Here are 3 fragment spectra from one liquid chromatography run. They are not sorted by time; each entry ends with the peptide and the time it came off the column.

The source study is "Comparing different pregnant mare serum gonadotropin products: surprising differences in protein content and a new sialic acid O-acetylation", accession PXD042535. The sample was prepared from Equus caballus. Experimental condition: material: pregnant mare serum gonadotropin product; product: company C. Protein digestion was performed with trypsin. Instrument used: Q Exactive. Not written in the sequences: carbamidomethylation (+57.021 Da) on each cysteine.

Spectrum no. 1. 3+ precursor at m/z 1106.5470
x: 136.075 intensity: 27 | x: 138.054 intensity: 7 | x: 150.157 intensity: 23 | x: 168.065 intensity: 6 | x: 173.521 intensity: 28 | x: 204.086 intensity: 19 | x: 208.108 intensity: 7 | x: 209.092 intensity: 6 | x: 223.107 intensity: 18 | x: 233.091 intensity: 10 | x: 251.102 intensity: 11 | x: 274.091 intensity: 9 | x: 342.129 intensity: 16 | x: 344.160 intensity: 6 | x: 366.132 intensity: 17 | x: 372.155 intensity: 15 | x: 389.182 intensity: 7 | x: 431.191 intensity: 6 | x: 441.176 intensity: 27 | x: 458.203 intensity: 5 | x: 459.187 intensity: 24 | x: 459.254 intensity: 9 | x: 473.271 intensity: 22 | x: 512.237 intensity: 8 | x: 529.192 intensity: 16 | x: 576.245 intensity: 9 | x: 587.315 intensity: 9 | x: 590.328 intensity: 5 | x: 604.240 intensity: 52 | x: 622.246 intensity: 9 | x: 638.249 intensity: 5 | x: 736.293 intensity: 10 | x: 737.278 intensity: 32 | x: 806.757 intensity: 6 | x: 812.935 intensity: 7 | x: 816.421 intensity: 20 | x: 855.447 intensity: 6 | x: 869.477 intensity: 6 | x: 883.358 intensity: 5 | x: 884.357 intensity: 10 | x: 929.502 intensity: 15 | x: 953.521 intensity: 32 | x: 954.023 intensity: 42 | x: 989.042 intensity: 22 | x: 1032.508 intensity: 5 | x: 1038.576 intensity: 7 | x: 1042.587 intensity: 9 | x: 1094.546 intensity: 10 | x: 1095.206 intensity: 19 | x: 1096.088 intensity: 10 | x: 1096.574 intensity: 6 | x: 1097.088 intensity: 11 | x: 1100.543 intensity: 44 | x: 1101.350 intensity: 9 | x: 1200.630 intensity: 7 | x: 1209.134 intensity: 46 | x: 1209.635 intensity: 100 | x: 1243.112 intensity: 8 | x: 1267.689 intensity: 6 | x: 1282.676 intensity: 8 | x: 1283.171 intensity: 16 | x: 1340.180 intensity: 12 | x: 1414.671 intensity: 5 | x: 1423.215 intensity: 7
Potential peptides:
- QPYSYDFPEDVAPALGTSLSHLLGATNPTQK, 99%
Identified fragments: 473.271 [y4], 587.315 [y5], 816.421 [y8], 929.502 [y9], 1042.587 [y10], 590.328 [y11^2], 812.935 [y16^2], 869.477 [y17^2], 953.521 [y19^2], 989.042 [y20^2], 1038.576 [y21^2], 1096.088 [y22^2], 1209.134 [y24^2], 1282.676 [y25^2], 1340.180 [y26^2], 389.182 [b3], 1200.630 [y24-NH3^2], 208.108 [b2-H2O], 209.092 [b2-NH3], 372.155 [b3-NH3], 458.203 [b4-H2O], 459.187 [b4-NH3], 622.246 [b5-NH3], 736.293 [b6-H2O], 737.278 [b6-NH3], 883.358 [b7-H2O], 1414.671 [b27-NH3^2], 1100.543 [parent-H2O^3], 223.107 [internal-YS-CO], 233.091 [internal-YS-H2O], 251.102 [internal-YS], 342.129 [internal-PED], 366.132 [internal-SYD], 512.237 [internal-PEDVA], 529.192 [internal-YSYD], 136.075 [imm. Y], 954.023 [y19^2 isotope], 1209.635 [y24^2 isotope], 1283.171 [y25^2 isotope]
RT: 98.3 min

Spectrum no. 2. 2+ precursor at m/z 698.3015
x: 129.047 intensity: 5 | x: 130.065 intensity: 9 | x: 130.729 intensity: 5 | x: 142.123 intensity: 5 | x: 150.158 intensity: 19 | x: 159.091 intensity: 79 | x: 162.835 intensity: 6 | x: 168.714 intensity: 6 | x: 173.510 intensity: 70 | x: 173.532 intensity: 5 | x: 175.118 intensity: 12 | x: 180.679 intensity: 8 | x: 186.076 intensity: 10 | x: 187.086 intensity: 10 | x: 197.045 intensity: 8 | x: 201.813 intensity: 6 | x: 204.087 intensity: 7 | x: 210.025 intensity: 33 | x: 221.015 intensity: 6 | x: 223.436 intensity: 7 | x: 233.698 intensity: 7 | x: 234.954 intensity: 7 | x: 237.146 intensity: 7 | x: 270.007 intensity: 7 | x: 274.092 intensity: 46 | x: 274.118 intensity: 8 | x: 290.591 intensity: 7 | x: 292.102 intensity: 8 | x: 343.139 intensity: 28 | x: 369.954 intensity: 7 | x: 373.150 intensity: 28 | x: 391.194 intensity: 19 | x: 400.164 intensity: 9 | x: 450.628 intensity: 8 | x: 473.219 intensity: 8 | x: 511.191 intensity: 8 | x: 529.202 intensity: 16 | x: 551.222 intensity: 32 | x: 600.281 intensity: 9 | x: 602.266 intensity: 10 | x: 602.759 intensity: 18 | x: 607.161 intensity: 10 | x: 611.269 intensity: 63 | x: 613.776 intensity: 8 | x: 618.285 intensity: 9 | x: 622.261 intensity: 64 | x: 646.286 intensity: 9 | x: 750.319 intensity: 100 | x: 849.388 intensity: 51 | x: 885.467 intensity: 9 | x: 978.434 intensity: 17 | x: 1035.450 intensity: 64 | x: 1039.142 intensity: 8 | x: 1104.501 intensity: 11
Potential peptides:
- SSWGEVQACSER, 99%
Identified fragments: 175.118 [y1], 391.194 [y3], 551.222 [y4], 622.261 [y5], 750.319 [y6], 849.388 [y7], 978.434 [y8], 1035.450 [y9], 611.269 [y10^2], 646.286 [b6], 602.266 [y10-H2O^2], 602.759 [y10-NH3^2], 343.139 [b3-H2O], 400.164 [b4-H2O], 529.202 [b5-H2O], 618.285 [a6], 274.118 [internal-SW], 373.150 [internal-WGE], 159.091 [imm. W]
RT: 34.6 min

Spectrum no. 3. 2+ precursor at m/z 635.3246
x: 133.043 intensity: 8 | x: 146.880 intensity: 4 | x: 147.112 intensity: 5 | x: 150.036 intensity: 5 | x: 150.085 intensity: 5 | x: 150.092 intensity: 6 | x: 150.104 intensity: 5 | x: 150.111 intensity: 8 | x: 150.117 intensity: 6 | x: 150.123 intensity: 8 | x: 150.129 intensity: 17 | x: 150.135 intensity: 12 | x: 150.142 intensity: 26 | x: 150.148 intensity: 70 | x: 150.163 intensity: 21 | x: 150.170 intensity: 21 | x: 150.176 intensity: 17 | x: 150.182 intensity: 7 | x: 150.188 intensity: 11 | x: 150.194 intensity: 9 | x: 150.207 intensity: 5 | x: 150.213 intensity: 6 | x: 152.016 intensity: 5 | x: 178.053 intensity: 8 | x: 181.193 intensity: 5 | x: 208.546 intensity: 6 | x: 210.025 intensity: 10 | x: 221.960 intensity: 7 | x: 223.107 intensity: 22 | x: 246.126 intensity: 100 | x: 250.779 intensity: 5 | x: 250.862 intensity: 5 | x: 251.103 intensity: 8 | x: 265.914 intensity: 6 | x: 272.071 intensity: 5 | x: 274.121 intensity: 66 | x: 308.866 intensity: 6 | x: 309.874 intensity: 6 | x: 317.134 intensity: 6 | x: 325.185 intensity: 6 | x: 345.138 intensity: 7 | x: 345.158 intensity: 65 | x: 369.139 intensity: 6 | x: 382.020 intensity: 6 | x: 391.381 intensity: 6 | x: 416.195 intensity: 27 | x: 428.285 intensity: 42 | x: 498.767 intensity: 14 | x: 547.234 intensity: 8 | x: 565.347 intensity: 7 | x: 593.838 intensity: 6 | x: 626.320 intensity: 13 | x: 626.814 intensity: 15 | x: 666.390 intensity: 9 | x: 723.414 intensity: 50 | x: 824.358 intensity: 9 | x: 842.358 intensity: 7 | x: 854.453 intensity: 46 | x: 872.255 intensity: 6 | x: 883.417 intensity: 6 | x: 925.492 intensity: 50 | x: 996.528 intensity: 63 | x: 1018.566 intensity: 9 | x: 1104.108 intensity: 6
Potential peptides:
- CLAAMGTHPLAK, 99%
Identified fragments: 147.112 [y1], 428.285 [y4], 565.347 [y5], 666.390 [y6], 723.414 [y7], 854.453 [y8], 925.492 [y9], 996.528 [y10], 498.767 [y10^2], 274.121 [b2], 345.158 [b3], 416.195 [b4], 547.234 [b5], 842.358 [b8], 325.185 [y6-NH3^2], 824.358 [b8-H2O], 133.043 [a1], 246.126 [a2], 626.320 [parent-H2O^2], 626.814 [parent-NH3^2]
RT: 37.6 min